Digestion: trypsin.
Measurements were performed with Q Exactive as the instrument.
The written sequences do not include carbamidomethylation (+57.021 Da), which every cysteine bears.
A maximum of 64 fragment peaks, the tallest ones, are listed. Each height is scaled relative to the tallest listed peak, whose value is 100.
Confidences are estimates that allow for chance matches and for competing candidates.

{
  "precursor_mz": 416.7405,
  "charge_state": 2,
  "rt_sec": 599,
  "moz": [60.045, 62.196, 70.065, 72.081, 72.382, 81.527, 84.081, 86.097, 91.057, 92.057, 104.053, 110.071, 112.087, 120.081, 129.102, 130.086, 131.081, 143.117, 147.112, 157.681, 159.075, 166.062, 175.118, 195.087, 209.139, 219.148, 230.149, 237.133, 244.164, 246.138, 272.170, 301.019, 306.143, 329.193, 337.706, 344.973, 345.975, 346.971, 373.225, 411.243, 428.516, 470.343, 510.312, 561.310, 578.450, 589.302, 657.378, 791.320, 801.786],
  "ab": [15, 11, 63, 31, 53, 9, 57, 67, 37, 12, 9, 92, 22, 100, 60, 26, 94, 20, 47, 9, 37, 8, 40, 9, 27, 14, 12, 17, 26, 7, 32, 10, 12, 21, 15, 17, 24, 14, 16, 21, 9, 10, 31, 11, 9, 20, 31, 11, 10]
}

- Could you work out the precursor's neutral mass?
  The calculation (m/z − 1.00728) × 2 returns 831.466 Da.

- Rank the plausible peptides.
  SAFVRPR 0.98

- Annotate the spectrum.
  m/z 120.081: imm. F
m/z 131.081: a2
m/z 70.065: imm. P
m/z 175.118: y1
m/z 159.075: b2
m/z 272.170: y2
m/z 72.081: imm. V
m/z 657.378: y5-NH3
m/z 510.312: y4-NH3
m/z 112.087: imm. R-NH3
m/z 411.243: y3-NH3
m/z 329.193: y5-NH3²⁺
m/z 373.225: y6²⁺
m/z 337.706: y5²⁺
m/z 60.045: a1
m/z 306.143: b3
m/z 561.310: b5

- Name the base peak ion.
  m/z 120.081, ion imm. F, the immonium ion of phenylalanine.

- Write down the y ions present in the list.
  y1, y2, y5 and y6.

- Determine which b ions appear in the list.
  b2, b3 and b5.

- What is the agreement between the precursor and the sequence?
  Theoretical m/z 416.7430; mass error -6.1 ppm.